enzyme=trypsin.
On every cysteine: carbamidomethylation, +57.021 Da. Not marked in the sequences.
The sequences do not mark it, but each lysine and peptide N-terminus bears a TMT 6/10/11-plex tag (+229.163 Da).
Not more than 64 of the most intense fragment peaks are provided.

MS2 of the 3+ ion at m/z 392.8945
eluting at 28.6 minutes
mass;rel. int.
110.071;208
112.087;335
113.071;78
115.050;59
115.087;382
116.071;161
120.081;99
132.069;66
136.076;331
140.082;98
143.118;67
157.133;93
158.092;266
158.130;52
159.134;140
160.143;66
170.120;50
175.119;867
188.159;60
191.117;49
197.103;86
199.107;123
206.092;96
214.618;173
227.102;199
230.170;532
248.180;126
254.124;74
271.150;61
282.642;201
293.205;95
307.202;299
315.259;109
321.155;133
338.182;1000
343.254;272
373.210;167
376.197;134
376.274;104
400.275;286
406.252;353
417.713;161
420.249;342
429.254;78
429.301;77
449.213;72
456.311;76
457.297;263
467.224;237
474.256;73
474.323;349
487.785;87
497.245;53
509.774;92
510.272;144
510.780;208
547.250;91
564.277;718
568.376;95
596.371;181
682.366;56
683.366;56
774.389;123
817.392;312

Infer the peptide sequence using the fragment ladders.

The uncharged mass of the precursor at m/z 392.8945 (3+) is 1175.662 Da.

With water plus a proton (19.018) as the starting point, the y ladder from the C-terminus reads:
y1 175.119: +156.101 = R
y2 338.182: +163.063 = Y
y3 467.224: +129.042 = E
y4 564.277: +97.053 = P
MH+ - last y ion: 612.39 = a stretch that the mass alone does not identify

b series, N-terminal end first, starting from the mass of a proton (1.007):
b1 343.254: +342.247 = L/I with the terminal +229.16
b2 400.275: +57.021 = G
b3 457.297: +57.022 = G

Given the precursor mass, the b ion at 457.297 and the y ion at 564.277 break bonds that are 156.10 apart: R

The peptide in the match is LGGRPEYR, at 1175.661 Da by calculation. The ladders do not distinguish L from I.

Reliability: 99%
Fragment annotation: 112.087 Imm-R-NH3 | 115.050 internal GG | 136.076 Imm-Y | 158.092 y1-NH3 | 175.119 y1 | 199.107 internal PE-CO | 227.102 internal PE | 230.170 tag ion | 271.150 internal GGR | 282.642 y4^2 | 307.202 b4^2 | 315.259 a1 | 321.155 y2-NH3 | 338.182 y2 | 343.254 b1 | 400.275 b2 | 417.713 y7^2 | 420.249 b6^2 | 429.301 a3 | 449.213 y3-H2O | 457.297 b3 | 467.224 y3 | 547.250 y4-NH3 | 564.277 y4 | 596.371 b4-NH3 | 817.392 y7-NH3